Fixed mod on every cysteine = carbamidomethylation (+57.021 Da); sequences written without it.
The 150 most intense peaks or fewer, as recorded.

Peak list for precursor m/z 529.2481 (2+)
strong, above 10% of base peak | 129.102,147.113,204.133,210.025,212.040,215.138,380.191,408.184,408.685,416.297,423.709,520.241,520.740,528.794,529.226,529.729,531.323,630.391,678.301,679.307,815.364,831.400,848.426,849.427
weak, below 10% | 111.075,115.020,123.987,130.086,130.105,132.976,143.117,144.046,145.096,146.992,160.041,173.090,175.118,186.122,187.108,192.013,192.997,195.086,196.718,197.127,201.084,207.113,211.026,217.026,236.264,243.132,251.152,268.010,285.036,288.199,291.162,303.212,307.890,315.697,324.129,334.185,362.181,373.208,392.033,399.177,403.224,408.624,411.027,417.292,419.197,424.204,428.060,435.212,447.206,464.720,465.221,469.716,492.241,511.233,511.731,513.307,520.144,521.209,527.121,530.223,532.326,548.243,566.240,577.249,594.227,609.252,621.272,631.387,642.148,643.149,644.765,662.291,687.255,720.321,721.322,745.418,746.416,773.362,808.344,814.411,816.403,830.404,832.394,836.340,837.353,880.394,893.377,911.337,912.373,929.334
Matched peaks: y1-H2O+ 129.102; y1-NH3+ 130.086; y1-H2O+ isotope 130.105; y1+ 147.113; y2-H2O+ 186.122; y2-NH3+ 187.108; int HG 195.086; y2+ 204.133; a2+ 215.138; b2+ 243.132; y3+ 291.162; int HGE 324.129; b3-H2O+ 362.181; b3+ 380.191; y9-H2O++ 399.177; y9++ 408.184; y9++ isotope 408.685; b4-H2O+ 419.197; y5+ 435.212; y10++ 464.720; y10++ isotope 465.221; y6+ 492.241; precursor-H2O++ 520.241; precursor-H2O++ isotope 520.740; b5-H2O+ 548.243; y7+ 621.272; b7-H2O+ 662.291; y8+ 678.301; y8+ isotope 679.307; y9+ 815.364; b9-H2O+ 836.340; b10-H2O+ 893.377
Best candidate: ELHGEGGSSGK
Estimated confidence: confident
Close rivals: n/a
Mods: none | Calculated monoisotopic mass: 1056.4836 Da | Precursor error: -1.8 ppm | Explained intensity: 41% | Observed mass: 1056.482 Da | Cleavage: one end was not made by the enzyme | Order taken from the database: G7-S8

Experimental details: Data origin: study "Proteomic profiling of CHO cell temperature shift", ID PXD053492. Species sampled: Cricetulus griseus. Conditions of this sample: strain: CHO-K1 (monoclonal antibody producing); material: cells; medium: SFM-II; treatment: temperature shift to 31 °C. The enzyme used for digestion was trypsin. Instrument used: Orbitrap Eclipse. Fragmentation used: HCD.